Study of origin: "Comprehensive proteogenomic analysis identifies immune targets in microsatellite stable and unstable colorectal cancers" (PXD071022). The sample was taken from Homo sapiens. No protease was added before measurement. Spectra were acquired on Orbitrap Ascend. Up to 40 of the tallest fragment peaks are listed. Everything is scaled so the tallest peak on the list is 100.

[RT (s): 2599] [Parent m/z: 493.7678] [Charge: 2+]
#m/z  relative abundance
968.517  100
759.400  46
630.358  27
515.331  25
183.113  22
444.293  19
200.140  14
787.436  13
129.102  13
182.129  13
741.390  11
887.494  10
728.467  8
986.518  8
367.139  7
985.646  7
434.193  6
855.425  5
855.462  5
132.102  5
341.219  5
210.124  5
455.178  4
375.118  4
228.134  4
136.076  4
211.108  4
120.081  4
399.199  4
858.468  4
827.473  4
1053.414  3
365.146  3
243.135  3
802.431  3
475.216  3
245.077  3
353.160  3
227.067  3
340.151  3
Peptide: QVEDAGRVL
Est. probability: 0.99
Chemical formula: C41H71N13O15 | Theoretical neutral mass: 985.5193 Da | Precursor mass error: +1.8 ppm | From protein: Fin bud initiation factor homolog (FIBIN, Q8TAL6) | Neutral mass: 985.521 Da
Explained peaks: y1 = 132.102, a2 = 200.140, b2-H2O = 210.124, b2-NH3 = 211.108, internal ED-H2O = 227.067, b2 = 228.134, internal ED = 245.077, b3-NH3 = 340.151, y4 = 444.293, b4-NH3 = 455.178, y5 = 515.331, y6 = 630.358, y7-H2O = 741.390, y7 = 759.400, b8 = 855.425, y8 = 858.468